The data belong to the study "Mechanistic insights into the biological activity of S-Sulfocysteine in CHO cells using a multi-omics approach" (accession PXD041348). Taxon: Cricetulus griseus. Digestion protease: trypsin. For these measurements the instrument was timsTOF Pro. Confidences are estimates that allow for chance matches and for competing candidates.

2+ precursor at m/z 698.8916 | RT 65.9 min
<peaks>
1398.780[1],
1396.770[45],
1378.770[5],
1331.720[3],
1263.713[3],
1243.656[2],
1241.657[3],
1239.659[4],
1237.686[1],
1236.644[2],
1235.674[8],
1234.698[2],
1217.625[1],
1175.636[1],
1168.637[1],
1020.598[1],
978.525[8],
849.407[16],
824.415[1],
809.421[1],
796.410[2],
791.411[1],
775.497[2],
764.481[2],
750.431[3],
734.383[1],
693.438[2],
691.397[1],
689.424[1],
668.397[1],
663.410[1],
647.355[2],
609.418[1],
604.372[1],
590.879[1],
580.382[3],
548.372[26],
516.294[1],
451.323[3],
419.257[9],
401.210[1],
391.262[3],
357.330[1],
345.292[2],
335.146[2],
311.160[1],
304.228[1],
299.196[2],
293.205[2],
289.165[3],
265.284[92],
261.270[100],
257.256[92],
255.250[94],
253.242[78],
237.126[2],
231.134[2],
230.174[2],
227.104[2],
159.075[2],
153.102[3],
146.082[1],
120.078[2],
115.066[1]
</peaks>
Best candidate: (tmtpro)-NPMSDPK(tmtpro)
Estimated probability: 90%
Elemental formula: C48[13C]14H103N11[15N]4O18S; Calculated monoisotopic mass: 1395.7677 Da; Intensity explained: 17%; Backbone bonds with an ion: 5 of 6
Matched peaks:
<peaks>
1398.780[1] "none",
1396.770[45] "precursor",
1378.770[5] "none",
1331.720[3] "none",
1263.713[3] "none",
1243.656[2] "none",
1241.657[3] "none",
1239.659[4] "none",
1237.686[1] "none",
1236.644[2] "none",
1235.674[8] "none",
1234.698[2] "none",
1217.625[1] "none",
1175.636[1] "none",
1168.637[1] "none",
1020.598[1] "none",
978.525[8] "y6",
849.407[16] "b5",
824.415[1] "none",
809.421[1] "none",
796.410[2] "none",
791.411[1] "none",
775.497[2] "none",
764.481[2] "none",
750.431[3] "y4",
734.383[1] "b4",
693.438[2] "none",
691.397[1] "none",
689.424[1] "none",
668.397[1] "none",
663.410[1] "none",
647.355[2] "b3",
609.418[1] "none",
604.372[1] "none",
590.879[1] "none",
580.382[3] "none",
548.372[26] "y2",
516.294[1] "none",
451.323[3] "y1",
419.257[9] "b1",
401.210[1] "none",
391.262[3] "a1",
357.330[1] "none",
345.292[2] "none",
335.146[2] "none",
311.160[1] "none",
304.228[1] "none",
299.196[2] "none",
293.205[2] "none",
289.165[3] "none",
265.284[92] "none",
261.270[100] "none",
257.256[92] "none",
255.250[94] "none",
253.242[78] "none",
237.126[2] "none",
231.134[2] "none",
230.174[2] "none",
227.104[2] "none",
159.075[2] "none",
153.102[3] "none",
146.082[1] "none",
120.078[2] "none",
115.066[1] "none"
</peaks>